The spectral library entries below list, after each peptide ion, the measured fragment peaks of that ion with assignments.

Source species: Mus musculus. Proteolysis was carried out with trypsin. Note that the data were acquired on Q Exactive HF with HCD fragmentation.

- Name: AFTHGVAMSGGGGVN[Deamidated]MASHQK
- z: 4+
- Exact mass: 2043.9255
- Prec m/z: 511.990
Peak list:
104.053 ... 71 [immonium M];
110.072 ... 34 [immonium H];
120.081 ... 68 [immonium F];
129.103 ... 50 [y1-H2O];
130.087 ... 28 [y1-NH3];
136.076 ... 100;
145.061 ... 14 [internal-SG];
147.113 ... 47 [y1];
183.113 ... 14;
191.118 ... 13 [a2];
200.139 ... 79;
204.134 ... 15;
218.150 ... 16;
228.134 ... 20 [internal-GVA];
249.160 ... 78;
277.155 ... 20;
293.161 ... 13;
300.165 ... 15;
370.199 ... 11;
412.231 ... 13 [y3];
486.735 ... 14 [y9^2+];
499.266 ... 24 [y4];
514.240 ... 13 [b5];
515.250 ... 11 [y10^2+];
543.754 ... 13 [y11^2+];
553.803 ... 23;
570.298 ... 33 [y5];
572.263 ... 22 [y12^2+];
585.317 ... 12 [a6];
590.271 ... 17;
604.327 ... 35;
613.312 ... 35 [b6];
615.778 ... 18 [y13^2+];
653.860 ... 74;
684.348 ... 65 [b7];
701.338 ... 21 [y6];
747.380 ... 99;
799.340 ... 13 [y7-NH3];
816.369 ... 67 [y7];
860.460 ... 15
Assignment confidence: 99%